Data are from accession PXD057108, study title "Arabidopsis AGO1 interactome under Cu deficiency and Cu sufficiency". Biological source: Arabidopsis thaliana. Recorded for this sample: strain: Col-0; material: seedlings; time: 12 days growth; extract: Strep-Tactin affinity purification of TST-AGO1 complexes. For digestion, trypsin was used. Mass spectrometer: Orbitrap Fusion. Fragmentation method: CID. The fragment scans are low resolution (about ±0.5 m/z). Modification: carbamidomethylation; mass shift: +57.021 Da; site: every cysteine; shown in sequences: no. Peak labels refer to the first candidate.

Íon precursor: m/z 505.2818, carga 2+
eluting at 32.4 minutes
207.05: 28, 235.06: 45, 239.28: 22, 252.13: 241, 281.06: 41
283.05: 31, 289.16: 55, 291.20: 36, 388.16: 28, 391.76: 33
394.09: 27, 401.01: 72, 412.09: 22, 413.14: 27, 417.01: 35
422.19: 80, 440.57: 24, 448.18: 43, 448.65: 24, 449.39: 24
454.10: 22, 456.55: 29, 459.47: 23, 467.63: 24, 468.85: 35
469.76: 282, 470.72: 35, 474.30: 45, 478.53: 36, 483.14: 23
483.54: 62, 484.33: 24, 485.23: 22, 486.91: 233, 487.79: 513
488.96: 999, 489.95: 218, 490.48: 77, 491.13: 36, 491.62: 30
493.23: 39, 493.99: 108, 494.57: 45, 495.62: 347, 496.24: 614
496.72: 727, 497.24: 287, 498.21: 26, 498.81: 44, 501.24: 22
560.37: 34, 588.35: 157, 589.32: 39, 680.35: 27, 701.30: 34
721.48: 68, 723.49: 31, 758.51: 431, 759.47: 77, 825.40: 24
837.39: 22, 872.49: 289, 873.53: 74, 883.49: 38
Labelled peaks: 289.16 (y3), 388.16 (y4), 501.24 (y5), 588.35 (y6), 758.51 (y8), 872.49 (y9), 252.13 (b2), 422.19 (b4), 721.48 (b7), 235.06 (b2-NH3), 291.20 (b3-H2O), 281.06 (a3), 496.24 (precursor-H2O²⁺), 589.32 (y6 isotope), 759.47 (y8 isotope), 873.53 (y9 isotope)
Putative peptide: HNGLSLVGGR
Certainty: very high
Alternative assignments: none in contention
Elemental formula: C42H72N16O13; Monoisotopic mass: 1008.5465 Da; Explained intensity: 31%; Cleavages seen: 6 of 9; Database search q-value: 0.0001; Neutral mass: 1008.549 Da